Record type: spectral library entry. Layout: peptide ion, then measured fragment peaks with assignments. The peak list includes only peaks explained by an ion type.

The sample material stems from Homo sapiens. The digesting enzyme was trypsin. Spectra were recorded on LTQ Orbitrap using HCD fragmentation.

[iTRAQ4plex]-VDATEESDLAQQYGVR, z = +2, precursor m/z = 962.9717
136.075   164 immonium Y
145.109   384 tag ion
175.119   181 y1
244.177   144 b1
331.210   123 y3
359.204   1000 b2
430.241   469 b3
494.273   226 y4
513.279   474 b4-18
531.289   117 b4
622.331   142 y5
642.320   153 b5-18
660.330   203 b5
750.392   151 y6
789.376   146 b6
821.427   92 y7
822.427   96 y7+i
ID confidence: almost certain

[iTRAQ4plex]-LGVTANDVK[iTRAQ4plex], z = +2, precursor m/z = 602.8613
145.108   187 tag ion
230.200   32 a1
258.194   60 b1
274.188   36 y1-17
291.216   583 y1
315.216   39 b2
386.290   300 a3
390.284   1000 y2
414.284   193 b3
497.322   129 b4-18
505.312   60 y3
515.332   30 b4
586.369   35 b5
593.859   33 p-18^2
594.351   61 p-17^2
619.354   75 y4
690.391   96 y5
700.414   40 b6
791.439   150 y6
815.440   177 b7
947.529   44 y8
ID confidence: almost certain

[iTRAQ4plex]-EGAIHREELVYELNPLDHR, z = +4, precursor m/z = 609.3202
110.071   645 immonium H
136.076   447 immonium Y
145.109   492 tag ion
158.092   138 y1-17
175.119   594 y1
294.167   209 y2-18
312.178   1000 y2
533.771   296 b8^2
590.315   430 b9^2
637.342   719 y5
639.849   708 b10^2
721.378   281 b11^2
785.902   291 b12^2
ID confidence: almost certain

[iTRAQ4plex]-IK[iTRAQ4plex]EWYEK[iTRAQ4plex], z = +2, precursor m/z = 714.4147
136.076   72 immonium Y
145.108   184 tag ion
230.199   38 a1
274.190   52 y1-17
291.216   1000 y1
402.248   478 y2-18
420.259   355 y2
502.398   63 a2
530.392   200 b2
583.324   261 y3
631.441   61 a3
659.436   339 b3
769.402   156 y4
ID confidence: almost certain